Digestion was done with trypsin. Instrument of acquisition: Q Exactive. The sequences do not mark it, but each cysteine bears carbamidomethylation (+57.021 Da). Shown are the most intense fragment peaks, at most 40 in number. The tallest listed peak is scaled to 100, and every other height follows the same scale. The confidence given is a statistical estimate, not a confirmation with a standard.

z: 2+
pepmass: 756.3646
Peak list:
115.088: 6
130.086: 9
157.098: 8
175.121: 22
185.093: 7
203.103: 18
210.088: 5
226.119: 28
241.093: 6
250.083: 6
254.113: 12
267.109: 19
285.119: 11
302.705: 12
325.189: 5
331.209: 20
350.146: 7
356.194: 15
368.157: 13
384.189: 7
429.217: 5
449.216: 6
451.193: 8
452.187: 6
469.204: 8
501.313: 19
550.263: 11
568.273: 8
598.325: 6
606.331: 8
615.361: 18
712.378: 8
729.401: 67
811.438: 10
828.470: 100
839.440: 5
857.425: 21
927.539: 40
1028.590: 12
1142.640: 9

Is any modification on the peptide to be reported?
Yes (phosphorylation on S3).

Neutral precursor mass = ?
The calculation (m/z − 1.00728) × 2 returns 1510.715 Da.

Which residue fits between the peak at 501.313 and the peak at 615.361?
The spacing comes out at 114.048. That corresponds to asparagine (N), residue mass 114.043.

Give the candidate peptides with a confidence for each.
- TTS(+79.97)NTVVNNGLGVR 0.95

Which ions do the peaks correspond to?
157.098: GV internal
175.121: y1
185.093: b2-18
203.103: b2
331.209: y3
501.313: y5
598.325: y6-17
606.331: y12-98^2
615.361: y6
712.378: y7-17
729.401: y7
811.438: y8-17
828.470: y8
927.539: y9
1028.590: y10
1142.640: y11

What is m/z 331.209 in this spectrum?
You are looking at y3 at m/z 331.209, which corresponds to the last 3 residues (GVR), charge 1+.

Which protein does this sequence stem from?
BAR domain-containing protein (NCU01068, Q1K8A1), residues 424 to 437.

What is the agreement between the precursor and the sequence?
Computed m/z 756.3643, giving +0.4 ppm error.

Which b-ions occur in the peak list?
b2.